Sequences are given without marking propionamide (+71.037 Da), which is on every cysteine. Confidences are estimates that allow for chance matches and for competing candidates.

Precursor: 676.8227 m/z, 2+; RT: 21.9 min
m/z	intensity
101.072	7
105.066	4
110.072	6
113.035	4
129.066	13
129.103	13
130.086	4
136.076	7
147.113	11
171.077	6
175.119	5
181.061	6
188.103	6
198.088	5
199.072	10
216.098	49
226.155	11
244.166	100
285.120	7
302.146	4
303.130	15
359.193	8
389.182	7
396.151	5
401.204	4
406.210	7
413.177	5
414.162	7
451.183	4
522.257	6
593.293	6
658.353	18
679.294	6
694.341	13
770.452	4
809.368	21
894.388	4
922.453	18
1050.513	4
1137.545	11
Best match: TNSQLDTAYDPK (99%)
Molecular formula: C57H89N15O23 | Theoretical neutral mass: 1351.6256 Da | Precursor mass error: +3.9 ppm | Matched intensity: 78% | Measured neutral mass: 1351.631 Da | Residues the ladder does not order: T1-N2
Matched peaks: 244.166 (y2); 216.098 (b2); 809.368 (y7); 922.453 (y8); 303.130 (b3); 129.103 (y1-H2O); 694.341 (y6); 147.113 (y1); 1137.545 (y10); 226.155 (y2-H2O); 199.072 (b2-NH3); 359.193 (y3); 414.162 (b4-NH3); 285.120 (b3-H2O); 136.076 (immonium Y); 101.072 (immonium Q); 593.293 (y5); 522.257 (y4); 188.103 (a2); 198.088 (b2-H2O); 413.177 (b4-H2O); 451.183 (DTAY internal); 401.204 (LDTA internal); 1050.513 (y9); 130.086 (y1-NH3)

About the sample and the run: Protease used: trypsin. The experiment used Q Exactive as its mass spectrometer.